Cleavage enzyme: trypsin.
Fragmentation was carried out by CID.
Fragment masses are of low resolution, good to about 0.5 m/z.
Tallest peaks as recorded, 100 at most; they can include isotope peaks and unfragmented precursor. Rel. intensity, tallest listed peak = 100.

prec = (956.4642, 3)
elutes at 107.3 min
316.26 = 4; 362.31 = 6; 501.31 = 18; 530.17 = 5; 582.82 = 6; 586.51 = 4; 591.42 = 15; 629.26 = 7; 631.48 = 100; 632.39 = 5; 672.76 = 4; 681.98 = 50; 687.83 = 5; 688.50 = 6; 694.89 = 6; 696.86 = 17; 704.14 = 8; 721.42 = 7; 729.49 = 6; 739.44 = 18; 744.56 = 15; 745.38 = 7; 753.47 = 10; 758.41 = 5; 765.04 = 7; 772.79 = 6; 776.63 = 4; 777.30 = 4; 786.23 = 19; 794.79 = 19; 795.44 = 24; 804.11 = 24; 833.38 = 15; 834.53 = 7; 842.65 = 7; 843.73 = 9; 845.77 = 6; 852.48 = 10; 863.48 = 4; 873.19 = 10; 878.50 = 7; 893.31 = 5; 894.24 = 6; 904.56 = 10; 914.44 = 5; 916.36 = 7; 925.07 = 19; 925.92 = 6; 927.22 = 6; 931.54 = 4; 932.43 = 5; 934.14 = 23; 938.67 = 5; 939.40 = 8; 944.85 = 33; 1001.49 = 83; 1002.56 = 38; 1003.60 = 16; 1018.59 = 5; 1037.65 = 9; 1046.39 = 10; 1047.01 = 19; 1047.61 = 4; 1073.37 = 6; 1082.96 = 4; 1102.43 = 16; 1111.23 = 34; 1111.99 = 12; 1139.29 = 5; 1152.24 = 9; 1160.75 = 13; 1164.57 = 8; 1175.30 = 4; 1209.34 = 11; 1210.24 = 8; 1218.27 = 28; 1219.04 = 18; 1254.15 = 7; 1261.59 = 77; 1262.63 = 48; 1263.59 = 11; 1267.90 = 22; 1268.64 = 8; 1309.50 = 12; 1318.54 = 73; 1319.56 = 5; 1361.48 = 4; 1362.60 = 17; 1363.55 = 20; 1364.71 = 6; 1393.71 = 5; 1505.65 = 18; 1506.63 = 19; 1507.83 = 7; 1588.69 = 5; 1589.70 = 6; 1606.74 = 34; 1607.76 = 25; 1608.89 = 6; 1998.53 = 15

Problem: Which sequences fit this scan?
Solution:
* TMTVDVESSYAHALTPYPAEITQSQK	99%

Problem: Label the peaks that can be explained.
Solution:
y3: 362.31
y9^2: 501.31
b5-H2O: 530.17
y10^2: 582.82
y5: 591.42
b6-H2O: 629.26
y11^2: 631.48
y12^2: 681.98
b13-H2O^2: 687.83
b13^2: 696.86
y6: 704.14
y13-H2O^2: 729.49
b14-H2O^2: 744.56
b14^2: 753.47
b7-H2O: 758.41
y14-H2O^2: 765.04
b15-H2O^2: 794.79
b15^2: 804.11
y7: 833.38
y7 isotope: 834.53
y15^2: 842.65
b16^2: 852.48
b8: 863.48
y8: 904.56
b17-H2O^2: 925.07
b9-H2O: 932.43
b17^2: 934.14
y9: 1001.49
y9 isotope: 1002.56
y19-H2O^2: 1037.65
y19^2: 1047.01
y20^2: 1111.23
b21^2: 1139.29
y21^2: 1160.75
y10: 1164.57
y22-H2O^2: 1209.34
y22^2: 1218.27
y11: 1261.59
y11 isotope: 1262.63
y23^2: 1267.90
y24^2: 1318.54
y12: 1362.60
b14: 1505.65
b14 isotope: 1506.63
b15-H2O: 1588.69
b15: 1606.74
b15 isotope: 1607.76

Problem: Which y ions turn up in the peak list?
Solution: y3, y5, y6, y7, y8, y9, y10, y11, y12, y15, y19, y20, y21, y22, y23 and y24.

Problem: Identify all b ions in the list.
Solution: b8, b13, b14, b15, b16, b17 and b21.

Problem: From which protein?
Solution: Dolichyl-diphosphooligosaccharide--protein glycosyltransferase subunit 1 (CGI_10023347, K1QWZ6), residues 120 to 145.

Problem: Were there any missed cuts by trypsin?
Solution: No site was missed.